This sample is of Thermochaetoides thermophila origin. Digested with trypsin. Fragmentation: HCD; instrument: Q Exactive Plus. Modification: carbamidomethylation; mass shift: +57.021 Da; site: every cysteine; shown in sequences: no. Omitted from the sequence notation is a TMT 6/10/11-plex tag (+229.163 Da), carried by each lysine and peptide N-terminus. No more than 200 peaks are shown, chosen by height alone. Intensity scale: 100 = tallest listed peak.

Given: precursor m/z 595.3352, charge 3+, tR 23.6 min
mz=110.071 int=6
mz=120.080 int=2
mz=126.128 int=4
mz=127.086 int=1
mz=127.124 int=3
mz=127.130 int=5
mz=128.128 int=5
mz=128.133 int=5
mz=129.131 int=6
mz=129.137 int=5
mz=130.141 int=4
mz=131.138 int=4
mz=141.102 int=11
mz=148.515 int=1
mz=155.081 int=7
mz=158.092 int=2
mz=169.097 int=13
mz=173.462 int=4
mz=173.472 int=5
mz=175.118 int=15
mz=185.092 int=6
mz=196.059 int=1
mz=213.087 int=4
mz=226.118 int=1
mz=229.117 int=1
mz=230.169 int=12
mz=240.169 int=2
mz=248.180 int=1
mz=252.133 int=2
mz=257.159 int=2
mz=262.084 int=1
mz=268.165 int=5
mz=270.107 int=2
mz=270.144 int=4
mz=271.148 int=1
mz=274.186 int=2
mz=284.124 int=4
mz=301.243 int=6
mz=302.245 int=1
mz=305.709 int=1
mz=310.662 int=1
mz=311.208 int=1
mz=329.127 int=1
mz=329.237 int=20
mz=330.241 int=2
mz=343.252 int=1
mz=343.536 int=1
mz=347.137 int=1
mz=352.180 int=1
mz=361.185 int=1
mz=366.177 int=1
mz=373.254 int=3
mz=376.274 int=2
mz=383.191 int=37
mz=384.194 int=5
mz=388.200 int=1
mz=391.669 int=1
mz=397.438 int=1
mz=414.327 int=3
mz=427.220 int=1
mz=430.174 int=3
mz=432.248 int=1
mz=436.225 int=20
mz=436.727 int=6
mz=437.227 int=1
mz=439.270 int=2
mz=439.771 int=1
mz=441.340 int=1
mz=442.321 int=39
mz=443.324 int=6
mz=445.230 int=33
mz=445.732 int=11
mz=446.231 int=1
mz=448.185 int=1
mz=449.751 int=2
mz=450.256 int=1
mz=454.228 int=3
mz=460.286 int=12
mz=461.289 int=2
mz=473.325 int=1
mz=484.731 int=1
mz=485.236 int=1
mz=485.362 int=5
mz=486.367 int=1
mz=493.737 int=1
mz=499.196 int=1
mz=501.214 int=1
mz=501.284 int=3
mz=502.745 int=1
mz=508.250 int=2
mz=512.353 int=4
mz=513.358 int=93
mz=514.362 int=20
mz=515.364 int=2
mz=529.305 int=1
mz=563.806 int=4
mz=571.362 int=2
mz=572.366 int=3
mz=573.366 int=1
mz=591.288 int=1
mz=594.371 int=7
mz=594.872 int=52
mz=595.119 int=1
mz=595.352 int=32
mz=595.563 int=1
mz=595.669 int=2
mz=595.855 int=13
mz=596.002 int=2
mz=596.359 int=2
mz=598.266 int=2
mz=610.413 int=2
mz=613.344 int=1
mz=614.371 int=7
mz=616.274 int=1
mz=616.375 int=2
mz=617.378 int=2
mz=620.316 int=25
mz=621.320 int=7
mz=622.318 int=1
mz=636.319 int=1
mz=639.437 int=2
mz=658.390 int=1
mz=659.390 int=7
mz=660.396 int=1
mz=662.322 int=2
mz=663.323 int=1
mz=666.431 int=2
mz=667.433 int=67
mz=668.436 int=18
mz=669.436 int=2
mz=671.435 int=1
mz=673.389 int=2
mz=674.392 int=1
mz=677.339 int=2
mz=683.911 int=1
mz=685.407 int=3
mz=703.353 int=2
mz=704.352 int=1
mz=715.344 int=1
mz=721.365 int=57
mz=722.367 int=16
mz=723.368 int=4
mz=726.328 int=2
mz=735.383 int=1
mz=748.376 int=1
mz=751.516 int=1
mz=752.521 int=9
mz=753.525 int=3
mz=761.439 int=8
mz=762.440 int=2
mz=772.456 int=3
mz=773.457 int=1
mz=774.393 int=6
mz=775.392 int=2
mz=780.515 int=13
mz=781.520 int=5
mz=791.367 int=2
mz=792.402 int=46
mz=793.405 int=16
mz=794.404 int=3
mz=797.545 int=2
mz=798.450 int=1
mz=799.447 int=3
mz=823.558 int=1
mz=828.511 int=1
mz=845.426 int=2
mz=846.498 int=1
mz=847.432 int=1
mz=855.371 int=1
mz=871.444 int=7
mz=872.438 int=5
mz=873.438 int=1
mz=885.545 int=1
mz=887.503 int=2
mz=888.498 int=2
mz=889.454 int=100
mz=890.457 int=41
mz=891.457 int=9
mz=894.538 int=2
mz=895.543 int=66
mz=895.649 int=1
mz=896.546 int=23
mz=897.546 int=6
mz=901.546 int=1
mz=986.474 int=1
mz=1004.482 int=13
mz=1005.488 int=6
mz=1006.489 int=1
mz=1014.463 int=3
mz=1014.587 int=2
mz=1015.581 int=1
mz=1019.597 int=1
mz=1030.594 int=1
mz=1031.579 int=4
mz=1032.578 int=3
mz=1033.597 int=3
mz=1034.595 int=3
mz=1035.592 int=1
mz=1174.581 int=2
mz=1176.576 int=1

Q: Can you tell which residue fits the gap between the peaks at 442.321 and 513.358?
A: The observed gap, 71.037, agrees with the residue mass of alanine (A), 71.037.

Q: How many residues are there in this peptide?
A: A total of 15 residues.

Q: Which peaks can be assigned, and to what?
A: 126.128 tag reporter | 127.086 internal PG-28 | 127.124 tag reporter | 127.130 tag reporter | 128.128 tag reporter | 128.133 tag reporter | 129.131 tag reporter | 129.137 tag reporter | 130.141 tag reporter | 131.138 tag reporter | 141.102 internal AP-28 | 155.081 internal PG | 158.092 y1-17 | 169.097 internal AP | 175.118 y1 | 185.092 internal DP-28 | 213.087 internal DP | 226.118 internal APG | 229.117 internal LD | 230.169 intact tag | 252.133 internal PAT-18 | 257.159 y2-17 | 262.084 internal TC | 268.165 internal PGL | 270.144 internal PAT | 271.148 internal PAT M+1 | 274.186 y2 | 284.124 internal DPA | 301.243 a1 | 302.245 a1 M+1 | 310.662 y5^2 | 329.127 internal CSV-18 | 329.237 b1 | 330.241 b1 M+1 | 347.137 internal CSV | 352.180 y6-18^2 | 361.185 y6^2 | 373.254 y3 | 383.191 internal PGLD | 384.194 internal PGLD M+1 | 414.327 a2 | 430.174 internal PATC | 436.225 y8-18^2 | 436.727 y8-18^2 M+1 | 437.227 y8-18^2 M+2 | 442.321 b2 | 443.324 b2 M+1 | 445.230 y8^2 | 445.732 y8^2 M+1 | 446.231 y8^2 M+2 | 448.185 internal TCSV | 460.286 y4 | 461.289 y4 M+1 | 485.362 a3 | 486.367 a3 M+1 | 493.737 y9-18^2 | 502.745 y9^2 | 513.358 b3 | 514.362 b3 M+1 | 515.364 b3 M+2 | 610.413 b4 | 616.274 internal PATCSV | 620.316 y5 | 621.320 y5 M+1 | 622.318 y5 M+2 | 636.319 y12^2 | 639.437 a5 | 667.433 b5 | 668.436 b5 M+1 | 669.436 b5 M+2 | 703.353 y6-18 | 704.352 y6-18 M+1 | 721.365 y6 | 722.367 y6 M+1 | 723.368 y6 M+2 | 752.521 a6 | 753.525 a6 M+1 | 774.393 y7-18 | 775.392 y7-18 M+1 | 780.515 b6 | 781.520 b6 M+1 | 792.402 y7 | 793.405 y7 M+1 | 794.404 y7 M+2 | 871.444 y8-18 | 889.454 y8 | 890.457 y8 M+1 | 891.457 y8 M+2 | 895.543 b7 | 896.546 b7 M+1 | 897.546 b7 M+2 | 986.474 y9-18 | 1004.482 y9 | 1005.488 y9 M+1 | 1006.489 y9 M+2 | 1174.581 y11

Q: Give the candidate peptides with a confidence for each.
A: VIAPGLDPATCSVVR (very high)

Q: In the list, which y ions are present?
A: y1, y2, y3, y4, y5, y6, y7, y8, y9, y11 and y12.